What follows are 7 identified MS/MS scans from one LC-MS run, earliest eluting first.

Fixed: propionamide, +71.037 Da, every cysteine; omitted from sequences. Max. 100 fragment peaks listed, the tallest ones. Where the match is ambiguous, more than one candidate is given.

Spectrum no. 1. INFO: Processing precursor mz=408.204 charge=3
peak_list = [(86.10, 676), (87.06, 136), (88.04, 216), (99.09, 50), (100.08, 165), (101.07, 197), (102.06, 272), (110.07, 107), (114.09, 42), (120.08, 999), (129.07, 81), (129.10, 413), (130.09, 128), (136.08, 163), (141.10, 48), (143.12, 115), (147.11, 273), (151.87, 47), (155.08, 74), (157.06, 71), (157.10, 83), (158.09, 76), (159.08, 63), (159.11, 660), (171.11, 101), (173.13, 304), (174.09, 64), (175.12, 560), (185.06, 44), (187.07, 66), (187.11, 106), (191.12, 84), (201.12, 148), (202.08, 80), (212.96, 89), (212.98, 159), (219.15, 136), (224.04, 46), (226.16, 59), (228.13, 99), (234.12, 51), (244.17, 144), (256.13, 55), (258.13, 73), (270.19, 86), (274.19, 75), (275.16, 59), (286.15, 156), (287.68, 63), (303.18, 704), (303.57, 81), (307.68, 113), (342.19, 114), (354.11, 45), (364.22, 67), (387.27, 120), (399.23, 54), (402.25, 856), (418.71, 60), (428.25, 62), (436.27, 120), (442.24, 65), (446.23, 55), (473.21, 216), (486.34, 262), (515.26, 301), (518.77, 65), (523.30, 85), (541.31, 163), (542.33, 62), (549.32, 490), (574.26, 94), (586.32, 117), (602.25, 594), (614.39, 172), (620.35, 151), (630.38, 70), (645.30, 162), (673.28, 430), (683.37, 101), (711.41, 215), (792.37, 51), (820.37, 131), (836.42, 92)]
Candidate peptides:
1. NRDSEAFVQR via the M+1 peak (prob. 99%)
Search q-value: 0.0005
Fragment ions:
m/z 120.08: F immonium
m/z 402.25: y3+
m/z 303.18: y2+
m/z 602.25: b5+
m/z 175.12: y1+
m/z 549.32: y4+
m/z 673.28: b6+
m/z 102.06: E immonium
m/z 88.04: D immonium
m/z 473.21: b4+
m/z 101.07: Q immonium
m/z 286.15: y2-NH3+
m/z 620.35: y5+
m/z 87.06: a1+
m/z 820.37: b7+
m/z 574.26: a5+
m/z 158.09: y1-NH3+
m/z 418.71: y7++
m/z 275.16: y4++
m/z 792.37: a7+

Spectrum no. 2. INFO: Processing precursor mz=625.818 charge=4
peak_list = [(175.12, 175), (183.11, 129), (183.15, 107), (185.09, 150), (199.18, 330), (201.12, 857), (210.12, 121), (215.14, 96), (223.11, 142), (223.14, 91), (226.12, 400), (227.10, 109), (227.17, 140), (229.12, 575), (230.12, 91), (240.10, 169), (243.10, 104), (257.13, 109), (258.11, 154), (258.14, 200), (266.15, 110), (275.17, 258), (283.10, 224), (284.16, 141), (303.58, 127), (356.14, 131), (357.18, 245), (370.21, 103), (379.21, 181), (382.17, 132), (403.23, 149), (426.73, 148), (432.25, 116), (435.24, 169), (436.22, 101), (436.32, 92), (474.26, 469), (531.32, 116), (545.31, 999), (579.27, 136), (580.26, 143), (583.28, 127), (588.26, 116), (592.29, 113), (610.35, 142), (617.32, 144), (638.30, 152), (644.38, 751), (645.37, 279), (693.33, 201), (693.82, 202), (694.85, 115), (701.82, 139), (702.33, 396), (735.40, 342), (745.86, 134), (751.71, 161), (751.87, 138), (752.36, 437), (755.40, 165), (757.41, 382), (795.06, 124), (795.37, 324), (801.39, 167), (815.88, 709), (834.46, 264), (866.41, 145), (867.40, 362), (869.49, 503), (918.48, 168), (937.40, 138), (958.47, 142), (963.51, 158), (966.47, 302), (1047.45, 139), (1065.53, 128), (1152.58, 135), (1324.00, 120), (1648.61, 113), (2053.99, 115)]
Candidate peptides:
1. VEQVKFDAMSMHVQPQVAAQQK via the M+1 peak (prob. 99%)
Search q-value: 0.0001
Fragment ions:
m/z 545.31: y5+
m/z 201.12: a2+
m/z 644.38: y6+
m/z 815.88: b14++
m/z 229.12: b2+
m/z 869.49: y8+
m/z 474.26: y4+
m/z 752.36: b13++ 13C
m/z 226.12: int. QP
m/z 702.33: b12++
m/z 275.17: y2+
m/z 357.18: b3+
m/z 693.82: b12-NH3++
m/z 693.33: b12-H2O++
m/z 258.14: y2-NH3+
m/z 240.10: int. EQ-H2O
m/z 435.24: y8++
m/z 755.40: y7-NH3+
m/z 258.11: int. EQ
m/z 403.23: y3+
m/z 426.73: y8-NH3++
m/z 958.47: y17++
m/z 284.16: b5-NH3++
m/z 751.87: b13++
m/z 356.14: int. SMH
m/z 257.13: int. QQ
m/z 370.21: int. QVAA

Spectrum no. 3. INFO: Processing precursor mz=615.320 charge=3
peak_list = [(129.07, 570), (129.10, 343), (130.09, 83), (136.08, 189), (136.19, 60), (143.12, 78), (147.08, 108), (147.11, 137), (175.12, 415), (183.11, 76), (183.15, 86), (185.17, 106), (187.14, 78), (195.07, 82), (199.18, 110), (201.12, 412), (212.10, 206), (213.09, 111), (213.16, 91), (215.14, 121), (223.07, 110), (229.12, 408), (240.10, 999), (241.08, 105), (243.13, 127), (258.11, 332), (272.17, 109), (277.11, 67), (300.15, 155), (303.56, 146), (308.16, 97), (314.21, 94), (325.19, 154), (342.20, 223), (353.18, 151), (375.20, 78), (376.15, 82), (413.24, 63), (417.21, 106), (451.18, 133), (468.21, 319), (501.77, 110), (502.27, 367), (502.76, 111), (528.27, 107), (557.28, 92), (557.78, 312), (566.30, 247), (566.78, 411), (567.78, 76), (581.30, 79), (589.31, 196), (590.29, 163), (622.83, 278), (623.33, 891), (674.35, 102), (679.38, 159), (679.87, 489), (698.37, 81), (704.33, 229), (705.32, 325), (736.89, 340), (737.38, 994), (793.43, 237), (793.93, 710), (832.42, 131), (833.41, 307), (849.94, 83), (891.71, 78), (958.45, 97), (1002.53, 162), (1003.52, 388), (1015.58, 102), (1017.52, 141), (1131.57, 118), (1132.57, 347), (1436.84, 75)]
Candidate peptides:
1. EQIDIIEGIKDSQAQ(+0.98)R (prob. 95%)
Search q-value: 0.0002
Fragment ions:
m/z 240.10: b2-H2O+
m/z 737.38: y13++
m/z 623.33: y11++
m/z 793.93: y14++
m/z 679.87: y12++
m/z 175.12: y1+
m/z 201.12: int. ID-CO
m/z 566.78: y10++
m/z 229.12: int. ID
m/z 1003.52: y9+
m/z 502.27: y9++
m/z 1132.57: y10+
m/z 258.11: b2+
m/z 705.32: y6+
m/z 468.21: b4-H2O+
m/z 557.78: y10-H2O++
m/z 833.41: y7+
m/z 342.20: int. IDI
m/z 590.29: y5+
m/z 300.15: int. IEG
m/z 353.18: b3-H2O+
m/z 243.13: int. IE
m/z 215.14: int. IE-CO
m/z 417.21: y7++
m/z 241.08: b2-NH3+
m/z 581.30: b5-H2O+
m/z 375.20: y3+
m/z 413.24: int. IIEG

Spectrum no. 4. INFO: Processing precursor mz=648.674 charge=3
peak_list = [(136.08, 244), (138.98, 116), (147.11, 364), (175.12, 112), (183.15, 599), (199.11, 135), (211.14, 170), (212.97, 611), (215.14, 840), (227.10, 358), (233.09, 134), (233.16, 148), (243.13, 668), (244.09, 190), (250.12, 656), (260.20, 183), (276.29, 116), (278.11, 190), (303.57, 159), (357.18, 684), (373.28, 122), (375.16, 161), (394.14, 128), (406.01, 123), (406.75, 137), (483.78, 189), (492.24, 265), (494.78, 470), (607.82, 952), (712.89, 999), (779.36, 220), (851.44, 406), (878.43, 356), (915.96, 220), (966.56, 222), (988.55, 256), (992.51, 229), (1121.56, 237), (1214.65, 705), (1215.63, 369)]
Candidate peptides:
1. LENYPIPEPGPNEVLLK + a sodium ion in place of a proton (+21.982 Da) (site open) (prob. 90%)
Fragment ions:
m/z 712.89: y13++
m/z 607.82: y11++
m/z 215.14: a2+
m/z 1214.65: y11+
m/z 357.18: b3+
m/z 243.13: b2+
m/z 250.12: int. NY-CO
m/z 183.15: int. PI-CO
m/z 851.44: y15++
m/z 147.11: y1+
m/z 136.08: Y immonium
m/z 966.56: y9+
m/z 915.96: y16++
m/z 278.11: int. NY
m/z 244.09: int. EN
m/z 483.78: y9++
m/z 260.20: y2+
m/z 211.14: int. PI
m/z 375.16: int. NYP
m/z 406.75: y7++
m/z 373.28: y3+

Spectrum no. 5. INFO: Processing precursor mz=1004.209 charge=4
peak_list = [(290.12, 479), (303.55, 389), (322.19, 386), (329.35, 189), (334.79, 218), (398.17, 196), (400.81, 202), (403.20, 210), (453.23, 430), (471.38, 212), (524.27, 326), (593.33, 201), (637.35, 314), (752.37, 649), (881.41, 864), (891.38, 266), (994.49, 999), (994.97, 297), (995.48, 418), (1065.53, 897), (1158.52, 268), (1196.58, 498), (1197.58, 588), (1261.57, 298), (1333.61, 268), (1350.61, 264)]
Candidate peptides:
1. M(+15.99)AAISESNINLCGSHCGVSIGEDGPSQMALEDLAMFR via the M+2 peak (prob. 85%)
2. something unlisted (prob. 15%)
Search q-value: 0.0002
Fragment ions:
m/z 994.49: y8+
m/z 1065.53: y9+
m/z 881.41: y7+
m/z 752.37: y6+
m/z 1197.58: y10+ 13C
m/z 1196.58: y10+
m/z 290.12: b3+
m/z 453.23: y3+
m/z 322.19: y2+
m/z 524.27: y4+
m/z 637.35: y5+
m/z 403.20: b4+

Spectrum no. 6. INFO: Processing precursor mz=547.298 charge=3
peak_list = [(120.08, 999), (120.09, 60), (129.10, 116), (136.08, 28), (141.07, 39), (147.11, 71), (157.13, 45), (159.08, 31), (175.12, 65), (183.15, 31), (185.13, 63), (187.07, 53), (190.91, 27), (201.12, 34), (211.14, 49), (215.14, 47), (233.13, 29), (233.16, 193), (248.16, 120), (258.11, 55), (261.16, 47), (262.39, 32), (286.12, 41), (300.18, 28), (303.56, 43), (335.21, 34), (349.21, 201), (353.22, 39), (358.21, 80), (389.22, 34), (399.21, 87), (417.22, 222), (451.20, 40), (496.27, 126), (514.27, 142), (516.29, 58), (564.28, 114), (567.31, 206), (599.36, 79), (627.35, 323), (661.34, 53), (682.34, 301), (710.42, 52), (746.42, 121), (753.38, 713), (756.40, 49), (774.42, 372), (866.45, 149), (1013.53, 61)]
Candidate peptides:
1. (+27.99)-M(+15.99)KLPIFIADAFTTK (prob. 85%)
2. something unlisted (prob. 15%)
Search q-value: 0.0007
Fragment ions:
m/z 120.08: F immonium
m/z 753.38: y7+
m/z 774.42: b6+
m/z 627.35: b5+
m/z 682.34: y6+
m/z 417.22: b3+
m/z 567.31: y5+
m/z 349.21: y3+
m/z 233.16: int. IF-CO
m/z 866.45: y8+
m/z 514.27: b4+
m/z 496.27: y4+
m/z 746.42: a6+
m/z 248.16: y2+
m/z 129.10: y1-H2O+
m/z 399.21: b3-H2O+
m/z 358.21: int. PIF
m/z 599.36: a5+
m/z 147.11: y1+
m/z 185.13: int. IA
m/z 1013.53: y9+
m/z 258.11: int. ADA
m/z 187.07: int. AD
m/z 710.42: b6-CH4SO+
m/z 211.14: int. LP
m/z 756.40: b6-H2O+
m/z 261.16: int. IF
m/z 157.13: int. IA-CO
m/z 286.12: b2-H2O+
m/z 353.22: b3-CH4SO+
m/z 389.22: a3+
m/z 183.15: int. LP-CO

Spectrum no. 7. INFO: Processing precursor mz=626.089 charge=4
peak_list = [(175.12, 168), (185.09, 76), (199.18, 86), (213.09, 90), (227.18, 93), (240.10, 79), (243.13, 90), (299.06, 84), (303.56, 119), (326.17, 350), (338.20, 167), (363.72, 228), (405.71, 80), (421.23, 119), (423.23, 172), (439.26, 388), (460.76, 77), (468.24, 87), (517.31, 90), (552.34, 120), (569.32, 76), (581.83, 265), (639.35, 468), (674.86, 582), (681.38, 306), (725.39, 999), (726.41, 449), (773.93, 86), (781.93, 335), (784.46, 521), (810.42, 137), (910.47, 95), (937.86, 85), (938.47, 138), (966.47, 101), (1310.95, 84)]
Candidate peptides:
1. DPLLLEEQLTADEILIRDTFR via the M+1 peak (prob. 98%)
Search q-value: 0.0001
Fragment ions:
m/z 725.39: y12++
m/z 674.86: y11++
m/z 639.35: y10++
m/z 439.26: b4+
m/z 326.17: b3+
m/z 781.93: y13++
m/z 681.38: b6+
m/z 581.83: y9++
m/z 423.23: y3+
m/z 175.12: y1+
m/z 938.47: b8+
m/z 810.42: b7+
m/z 552.34: b5+
m/z 966.47: y16-NH3++
m/z 910.47: y15++
m/z 227.18: int. LL
m/z 213.09: b2+
m/z 517.31: y8++
m/z 243.13: int. LE
m/z 199.18: int. LL-CO
m/z 460.76: y7++
m/z 185.09: a2+

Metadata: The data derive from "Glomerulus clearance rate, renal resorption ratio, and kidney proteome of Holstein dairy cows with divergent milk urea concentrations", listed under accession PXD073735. Organism: Bos taurus. Experimental condition: strain: German Holstein; material: kidney cortex and medulla; medium: total mixed ration, 15% crude protein. The protease here was trypsin. Instrument for these spectra: Q Exactive HF.